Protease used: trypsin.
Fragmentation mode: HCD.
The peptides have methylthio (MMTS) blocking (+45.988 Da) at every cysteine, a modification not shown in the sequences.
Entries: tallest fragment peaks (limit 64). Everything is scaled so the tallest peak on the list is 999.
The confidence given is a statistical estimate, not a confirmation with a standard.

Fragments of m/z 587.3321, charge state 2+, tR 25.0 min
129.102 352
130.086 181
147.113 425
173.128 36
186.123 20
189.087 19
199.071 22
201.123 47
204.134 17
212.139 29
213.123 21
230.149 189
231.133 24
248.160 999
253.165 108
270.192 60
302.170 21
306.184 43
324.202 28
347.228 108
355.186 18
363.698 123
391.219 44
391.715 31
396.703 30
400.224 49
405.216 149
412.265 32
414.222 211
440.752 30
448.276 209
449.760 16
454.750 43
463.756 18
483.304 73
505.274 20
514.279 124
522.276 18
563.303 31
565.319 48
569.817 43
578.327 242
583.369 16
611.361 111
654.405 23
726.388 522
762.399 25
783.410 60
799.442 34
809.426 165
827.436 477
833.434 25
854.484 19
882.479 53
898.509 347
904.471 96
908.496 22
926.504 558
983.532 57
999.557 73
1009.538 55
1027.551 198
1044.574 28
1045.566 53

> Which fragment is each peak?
[(248.160, "y2"), (926.504, "b9"), (726.388, "b7"), (827.436, "b8"), (147.113, "y1"), (129.102, "y1-H2O"), (898.509, "a9"), (578.327, "parent-H2O²⁺"), (414.222, "b8²⁺"), (448.276, "y4"), (1027.551, "b10"), (230.149, "y2-H2O"), (130.086, "y1-NH3"), (809.426, "b8-H2O"), (405.216, "b8-H2O²⁺"), (514.279, "b10²⁺"), (363.698, "b7²⁺"), (611.361, "b6"), (347.228, "y3"), (253.165, "b2-NH3"), (904.471, "y9"), (483.304, "b5"), (999.557, "a10"), (270.192, "b2"), (1009.538, "b10-H2O"), (201.123, "internal-TV"), (306.184, "b6²⁺"), (454.750, "b9-H2O²⁺"), (173.128, "internal-TV-CO"), (799.442, "a8"), (412.265, "b4"), (563.303, "y5"), (324.202, "b3-NH3"), (762.399, "y7"), (833.434, "y8"), (231.133, "y2-NH3"), (908.496, "b9-H2O"), (302.170, "internal-TVT"), (505.274, "b10-H2O²⁺"), (355.186, "b7-NH3²⁺"), (522.276, "y10-NH3²⁺"), (463.756, "b9²⁺"), (583.369, "a6")]

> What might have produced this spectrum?
LRAAAQDTVTK
Posterior probability: 99%

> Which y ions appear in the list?
y1, y2, y3, y4, y5, y7, y8 and y9.